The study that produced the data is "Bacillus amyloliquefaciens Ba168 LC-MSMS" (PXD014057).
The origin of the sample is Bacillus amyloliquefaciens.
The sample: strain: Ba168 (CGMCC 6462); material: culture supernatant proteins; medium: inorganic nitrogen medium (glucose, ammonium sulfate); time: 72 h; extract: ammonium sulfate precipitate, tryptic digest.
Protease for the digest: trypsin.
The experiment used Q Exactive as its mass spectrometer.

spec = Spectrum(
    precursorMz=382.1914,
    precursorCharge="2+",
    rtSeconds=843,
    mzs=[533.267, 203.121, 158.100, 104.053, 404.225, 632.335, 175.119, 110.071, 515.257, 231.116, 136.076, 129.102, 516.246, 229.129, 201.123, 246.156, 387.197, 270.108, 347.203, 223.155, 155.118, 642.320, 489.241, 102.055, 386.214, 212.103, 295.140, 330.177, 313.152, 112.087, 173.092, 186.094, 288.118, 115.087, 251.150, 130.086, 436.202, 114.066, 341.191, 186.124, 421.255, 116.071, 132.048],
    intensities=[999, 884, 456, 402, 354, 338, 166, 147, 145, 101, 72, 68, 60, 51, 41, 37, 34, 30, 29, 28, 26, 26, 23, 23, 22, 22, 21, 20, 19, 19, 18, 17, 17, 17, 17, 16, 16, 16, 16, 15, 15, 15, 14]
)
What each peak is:
* 175.119 = y1 +R
* 246.156 = y2 +A
* 347.203 = y3 +T
* 404.225 = y4 +G
* 533.267 = y5 +E
* 632.335 = y6 +V
* 231.116 = b2 +MV
* 229.129 = y2-NH3
* 330.177 = y3-NH3
* 386.214 = y4-H2O
* 387.197 = y4-NH3
* 515.257 = y5-H2O
* 203.121 = a2
* 173.092 = int(TA)
* 270.108 = int(EGT-H2O)
* 288.118 = int(EGT)
* 102.055 = imm(E)
* 104.053 = imm(M)
* 112.087 = imm(R-NH3)
Possible identities:
  MVEGTAR (99%)
Molecular formula: C30H54N10O11S; Theoretical neutral mass: 762.3694 Da; Backbone bonds with an ion: 6 of 6; Measured neutral mass: 762.368 Da; Order taken from the database: none